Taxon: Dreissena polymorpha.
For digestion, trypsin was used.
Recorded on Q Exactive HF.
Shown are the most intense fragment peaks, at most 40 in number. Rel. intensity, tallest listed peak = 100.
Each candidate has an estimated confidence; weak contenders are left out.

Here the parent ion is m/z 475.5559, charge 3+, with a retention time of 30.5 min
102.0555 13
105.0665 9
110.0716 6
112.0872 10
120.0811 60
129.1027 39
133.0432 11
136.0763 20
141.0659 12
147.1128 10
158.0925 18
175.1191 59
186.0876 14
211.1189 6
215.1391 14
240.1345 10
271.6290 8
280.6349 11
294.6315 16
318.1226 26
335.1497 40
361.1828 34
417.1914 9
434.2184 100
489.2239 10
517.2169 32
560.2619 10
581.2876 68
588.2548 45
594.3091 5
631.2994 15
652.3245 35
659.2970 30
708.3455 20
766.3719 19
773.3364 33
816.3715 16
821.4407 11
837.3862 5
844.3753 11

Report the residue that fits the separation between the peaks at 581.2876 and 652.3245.
Subtraction gives 71.0369, which matches the residue mass of alanine (A) (71.0371).

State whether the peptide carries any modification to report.
Yes, it is modified: carbamidomethylation on C3 and carbamidomethylation on C11.

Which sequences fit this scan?
ARC[Carbamidomethyl]EAANAFVC[Carbamidomethyl]R
Assignment confidence: 0.99

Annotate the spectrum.
y1 = 175.12, y2 = 335.15, y3 = 434.22, y4 = 581.29, y5 = 652.32, y6 = 766.37, b4 = 517.22, b5 = 588.25, b5²⁺ = 294.63, b6 = 659.30, b7 = 773.34, b8 = 844.38, y1-NH3 = 158.09, y2-NH3 = 318.12, y3-NH3 = 417.19, b2-NH3 = 211.12, a4 = 489.22, a5 = 560.26, a6 = 631.30, int(AN) = 186.09, E immonium = 102.06, R-NH3 immonium = 112.09, F immonium = 120.08, C(cam) immonium = 133.04

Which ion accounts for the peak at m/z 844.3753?
Identity of m/z 844.3753: b8 - the first 8 residues (ARCEAANA), charge 1+.